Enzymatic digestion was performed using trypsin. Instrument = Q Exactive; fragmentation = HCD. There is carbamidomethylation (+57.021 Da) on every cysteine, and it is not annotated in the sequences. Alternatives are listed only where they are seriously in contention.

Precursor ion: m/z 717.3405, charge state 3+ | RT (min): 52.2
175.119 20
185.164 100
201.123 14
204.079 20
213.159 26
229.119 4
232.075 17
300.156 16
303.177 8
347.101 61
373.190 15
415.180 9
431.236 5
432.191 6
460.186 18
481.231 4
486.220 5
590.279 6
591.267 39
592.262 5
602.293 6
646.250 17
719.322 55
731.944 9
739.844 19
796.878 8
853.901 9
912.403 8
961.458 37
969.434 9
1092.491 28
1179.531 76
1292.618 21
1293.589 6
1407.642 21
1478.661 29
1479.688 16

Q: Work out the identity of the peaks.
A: y1 at 175.119, a2 at 185.164, IS internal at 201.123, CA-CO internal at 204.079, b2 at 213.159, DI internal at 229.119, CA internal at 232.075, ADI internal at 300.156, y2 at 303.177, CAD internal at 347.101, b3 at 373.190, DIAD internal at 415.180, y3 at 431.236, CADI internal at 460.186, y6++ at 481.231, y4 at 591.267, y5 at 719.322, y11++ at 739.844, y13++ at 853.901, y6 at 961.458, y15++ at 969.434, y7 at 1092.491, y8 at 1179.531, y9 at 1292.618, y10 at 1407.642

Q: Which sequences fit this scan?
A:
  LVCADIADISMK[GG]QCQQR	near certain, 99%

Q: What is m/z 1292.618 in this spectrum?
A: mz=1292.618; ion=y9; description=the last 9 residues (ISMKQCQQR), charge 1+

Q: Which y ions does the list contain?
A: y1, y2, y3, y4, y5, y6, y7, y8, y9, y10, y11, y13 and y15.

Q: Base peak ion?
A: m/z 185.164 is identified as a2, representing the first 2 residues (LV), charge 1+, minus CO.

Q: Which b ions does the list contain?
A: b2 and b3.